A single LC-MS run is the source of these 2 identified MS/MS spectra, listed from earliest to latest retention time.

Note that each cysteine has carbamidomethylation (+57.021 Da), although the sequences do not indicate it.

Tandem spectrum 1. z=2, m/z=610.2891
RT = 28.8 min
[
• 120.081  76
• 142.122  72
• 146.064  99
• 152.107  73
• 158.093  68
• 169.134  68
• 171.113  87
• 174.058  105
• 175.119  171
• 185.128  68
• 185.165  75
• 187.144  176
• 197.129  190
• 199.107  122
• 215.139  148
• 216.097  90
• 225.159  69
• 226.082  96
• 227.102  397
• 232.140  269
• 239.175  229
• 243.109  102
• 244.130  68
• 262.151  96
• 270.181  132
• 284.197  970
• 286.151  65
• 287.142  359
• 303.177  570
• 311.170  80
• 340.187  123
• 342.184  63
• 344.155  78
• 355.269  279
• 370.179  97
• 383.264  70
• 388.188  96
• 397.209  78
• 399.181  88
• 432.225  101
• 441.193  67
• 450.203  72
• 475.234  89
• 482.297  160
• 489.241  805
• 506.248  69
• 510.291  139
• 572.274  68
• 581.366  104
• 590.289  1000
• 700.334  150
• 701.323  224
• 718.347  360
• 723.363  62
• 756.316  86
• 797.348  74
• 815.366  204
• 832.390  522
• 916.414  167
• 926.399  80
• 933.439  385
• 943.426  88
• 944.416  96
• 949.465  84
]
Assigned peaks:
mz,ion
175.119,y1
232.140,y2
303.177,y3
489.241,y5
590.289,y6
718.347,y7
832.390,y8
933.439,y9
174.058,b1
287.142,b2
388.188,b3
158.093,y1-NH3
286.151,y3-NH3
572.274,y6-H2O
700.334,y7-H2O
701.323,y7-NH3
815.366,y8-NH3
916.414,y9-NH3
370.179,b3-H2O
146.064,a1
187.144,internal LT-CO
197.129,internal LT-H2O
215.139,internal LT
216.097,internal TN
243.109,internal NQ
344.155,internal TNQ
Top hit: (ac)-MLTNQTGEAGR - 99%

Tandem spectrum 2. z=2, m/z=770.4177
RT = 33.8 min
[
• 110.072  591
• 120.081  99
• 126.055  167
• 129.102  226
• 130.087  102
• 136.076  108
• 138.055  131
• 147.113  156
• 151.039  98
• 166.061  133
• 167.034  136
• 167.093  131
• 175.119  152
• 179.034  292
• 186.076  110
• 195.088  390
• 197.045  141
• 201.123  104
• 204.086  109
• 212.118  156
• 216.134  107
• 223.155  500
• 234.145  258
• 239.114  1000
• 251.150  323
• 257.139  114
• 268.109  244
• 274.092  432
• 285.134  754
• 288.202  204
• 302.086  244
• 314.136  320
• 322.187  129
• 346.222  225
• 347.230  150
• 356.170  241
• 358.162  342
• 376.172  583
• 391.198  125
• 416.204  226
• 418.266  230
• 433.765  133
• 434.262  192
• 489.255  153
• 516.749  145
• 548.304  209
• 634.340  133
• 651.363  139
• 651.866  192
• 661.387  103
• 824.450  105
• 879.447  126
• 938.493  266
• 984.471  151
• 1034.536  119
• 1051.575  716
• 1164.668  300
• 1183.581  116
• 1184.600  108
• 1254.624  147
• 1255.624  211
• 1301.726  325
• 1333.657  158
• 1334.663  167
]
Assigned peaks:
mz,ion
147.113,y1
234.145,y2
347.230,y3
434.262,y4
548.304,y5
661.387,y6
824.450,y7
938.493,y8
1051.575,y9
1164.668,y10
1301.726,y11
651.363,y11^2+
239.114,b2
376.172,b3
489.255,b4
879.447,b7
129.102,y1-H2O
130.087,y1-NH3
216.134,y2-H2O
358.162,b3-H2O
201.123,internal SL
223.155,internal HI-CO
251.150,internal HI
391.198,internal LNY
110.072,imm(H)
136.076,imm(Y)
651.866,y11^2+ M+1
Top hit: THHILNYLNSLSK - 99%

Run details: Species of origin: Homo sapiens. Fragmentation technique: HCD.